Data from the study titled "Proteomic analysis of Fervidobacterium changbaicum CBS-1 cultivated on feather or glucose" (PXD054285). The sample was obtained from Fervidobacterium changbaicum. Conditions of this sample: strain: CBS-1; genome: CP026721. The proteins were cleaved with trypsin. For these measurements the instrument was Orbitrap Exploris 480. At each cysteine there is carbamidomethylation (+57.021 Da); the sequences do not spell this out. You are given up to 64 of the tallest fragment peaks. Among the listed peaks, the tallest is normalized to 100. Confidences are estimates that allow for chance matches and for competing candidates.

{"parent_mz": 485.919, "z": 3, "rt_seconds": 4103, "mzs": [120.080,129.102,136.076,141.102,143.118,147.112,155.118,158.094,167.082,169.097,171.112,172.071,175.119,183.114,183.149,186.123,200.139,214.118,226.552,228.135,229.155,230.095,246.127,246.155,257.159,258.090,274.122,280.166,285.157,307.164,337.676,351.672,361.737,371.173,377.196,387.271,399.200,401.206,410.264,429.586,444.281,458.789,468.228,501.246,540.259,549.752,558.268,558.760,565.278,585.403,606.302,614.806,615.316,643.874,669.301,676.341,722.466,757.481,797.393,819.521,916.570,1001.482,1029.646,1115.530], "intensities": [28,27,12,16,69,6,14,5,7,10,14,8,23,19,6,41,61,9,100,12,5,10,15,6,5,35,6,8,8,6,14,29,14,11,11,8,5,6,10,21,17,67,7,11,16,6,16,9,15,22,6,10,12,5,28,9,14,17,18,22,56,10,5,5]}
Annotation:
- 200.139: a2
- 120.080: imm. F
- 669.301: y5
- 175.119: y1
- 797.393: y6
- 558.268: y9 2+
- 540.259: y4
- 136.076: imm. Y
- 228.135: b2
- 377.196: y3
- 501.246: y8 2+
- 1001.482: y8
- 614.806: y10 2+
- 285.157: int LNG
- 549.752: y9-NH3 2+
- 246.155: y2
- 606.302: y10-NH3 2+
- 399.200: y6 2+
- 158.094: y1-NH3
- 1115.530: y9
Best candidate: NILNGFKEYMAR (0.99)
Chemical formula: C65H102N18O18S | Theoretical neutral mass: 1454.7340 Da | Share of listed intensity explained: 26% | Residues the ladder does not order: N1-I2, G5-F6